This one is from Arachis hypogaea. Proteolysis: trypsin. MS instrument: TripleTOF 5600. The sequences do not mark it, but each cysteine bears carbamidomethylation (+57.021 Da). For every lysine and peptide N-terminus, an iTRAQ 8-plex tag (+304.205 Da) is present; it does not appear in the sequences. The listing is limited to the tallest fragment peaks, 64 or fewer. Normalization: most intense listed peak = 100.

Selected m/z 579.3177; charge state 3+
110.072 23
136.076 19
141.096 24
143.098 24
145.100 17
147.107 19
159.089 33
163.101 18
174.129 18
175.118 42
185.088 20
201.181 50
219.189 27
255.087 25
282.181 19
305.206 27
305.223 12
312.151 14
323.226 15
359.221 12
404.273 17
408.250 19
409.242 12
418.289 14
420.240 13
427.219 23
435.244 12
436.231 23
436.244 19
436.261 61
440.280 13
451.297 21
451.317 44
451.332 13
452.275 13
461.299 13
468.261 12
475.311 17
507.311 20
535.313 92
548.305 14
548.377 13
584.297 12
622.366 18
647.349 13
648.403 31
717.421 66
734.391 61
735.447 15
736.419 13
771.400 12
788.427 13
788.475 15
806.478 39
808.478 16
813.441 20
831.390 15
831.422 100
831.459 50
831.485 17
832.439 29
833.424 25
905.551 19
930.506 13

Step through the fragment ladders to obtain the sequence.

With a charge of 3+, the precursor at m/z 579.3177 amounts to 1734.931 Da as a neutral molecule.

From the C-terminus, the y series, with water plus one proton (19.018) as its origin:
y1 175.118: +156.100 = R
y? 647.349: +472.231 = a gap that this step does not resolve
y? 734.391: +87.042 = S
y? 930.506: +196.115 = a gap that could be P + V
From the last y ion to the whole peptide (MH+): 805.43 = a gap that this step does not resolve

Take a proton (1.007) as the start and read the b series from the N-terminus:
b1 436.261: +435.254 = M with the terminal +304.21
b2 535.313: +99.052 = V
b3 648.403: +113.090 = L/I
b4 735.447: +87.044 = S
b5 806.478: +71.031 = A
b6 905.551: +99.073 = V

Across the two ladders, b 905.551 to the complement of y 734.391: 97.00 = P

These steps get as far as MVLSAVPS{472.231}R, leaving the gaps open. Each L may be isoleucine.

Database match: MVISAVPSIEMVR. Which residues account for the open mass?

The gap of 472.231 is IEMV, calculated 472.236.
Whole peptide: calculated 1734.968 Da, measured 1734.931.

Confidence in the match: 0.99
Peak identities: y1 = 175.118; a1 = 408.250; internal PSIE = 427.219; b1 = 436.261; a2 = 507.311; b2 = 535.313; y5 = 647.349; b3 = 648.403; b4-H2O = 717.421; y6 = 734.391; b4 = 735.447; b5-H2O = 788.475; b5 = 806.478; y7-H2O = 813.441; y7 = 831.422; y7 iso1 = 832.439; b6 = 905.551; y8 = 930.506